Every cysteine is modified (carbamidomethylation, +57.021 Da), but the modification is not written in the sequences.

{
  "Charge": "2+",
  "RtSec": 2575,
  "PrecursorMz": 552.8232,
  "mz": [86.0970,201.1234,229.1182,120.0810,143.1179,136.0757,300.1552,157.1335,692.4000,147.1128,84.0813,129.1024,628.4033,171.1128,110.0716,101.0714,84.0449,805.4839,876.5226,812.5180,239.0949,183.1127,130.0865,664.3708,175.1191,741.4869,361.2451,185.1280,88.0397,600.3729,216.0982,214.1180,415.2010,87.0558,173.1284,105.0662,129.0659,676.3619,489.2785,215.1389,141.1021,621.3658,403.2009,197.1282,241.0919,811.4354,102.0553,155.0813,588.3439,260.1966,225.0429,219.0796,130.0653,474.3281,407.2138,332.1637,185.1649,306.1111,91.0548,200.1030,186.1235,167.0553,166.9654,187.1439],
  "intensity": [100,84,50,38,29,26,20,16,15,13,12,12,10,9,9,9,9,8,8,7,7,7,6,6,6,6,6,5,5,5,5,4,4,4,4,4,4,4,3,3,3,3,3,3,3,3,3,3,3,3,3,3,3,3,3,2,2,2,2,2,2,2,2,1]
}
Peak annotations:
| m/z | ion |
|---|---|
| 147.11 | y1+ +K |
| 260.20 | y2+ +L |
| 361.25 | y3+ +T |
| 474.33 | y4+ +I |
| 621.37 | y5+ +M(ox) |
| 692.40 | y6+ +A |
| 805.48 | y7+ +I |
| 876.52 | y8+ +A |
| 229.12 | b2+ +DL |
| 300.16 | b3+ +A |
| 129.10 | y1-H2O+ |
| 130.09 | y1-NH3+ |
| 628.40 | y6-CH4SO+ |
| 741.49 | y7-CH4SO+ |
| 812.52 | y8-CH4SO+ |
| 88.04 | a1+ |
| 201.12 | a2+ |
| 157.13 | LA-CO internal |
| 185.13 | LA internal |
| 187.14 | IT-CO internal |
| 197.13 | IT-H2O internal |
| 215.14 | IT internal |
| 219.08 | AM(ox) internal |
| 332.16 | IAM(ox) internal |
| 403.20 | AIAM(ox) internal |
| 84.08 | imm(K-NH3) |
| 86.10 | imm(L/I) |
Proposed peptide: DLAIAM(ox)ITLK
ID confidence: 0.99
Modified residues: oxidation on M6 | Theoretical neutral mass: 1103.6260 Da | Mass error: +5.3 ppm | Share of listed intensity explained: 64% | Bond coverage: 8 of 9 | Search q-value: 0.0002 | From protein: AICARFT/IMPCHase bienzyme (purH, C7GEX3) | Protein positions: 217-226 | Organism: Roseburia intestinalis
Likely interfering peptide: GAANVEIVGLM(ox)VSLNR [z=3] - b2+ 129.07, y1+ 175.12, b3+ 200.10, y4+ 489.28, y5+ 588.34, b9+ 811.44

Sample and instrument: Organism(s): Roseburia intestinalis L1-82. Sample conditions: strain: L1-82; genome: PRJNA30005; medium: YCFA with 0.5% acetylated galactoglucomannan; time: mid-exponential phase. Digestion enzyme: trypsin. Tandem mass spectra were obtained on Q Exactive by means of HCD fragmentation.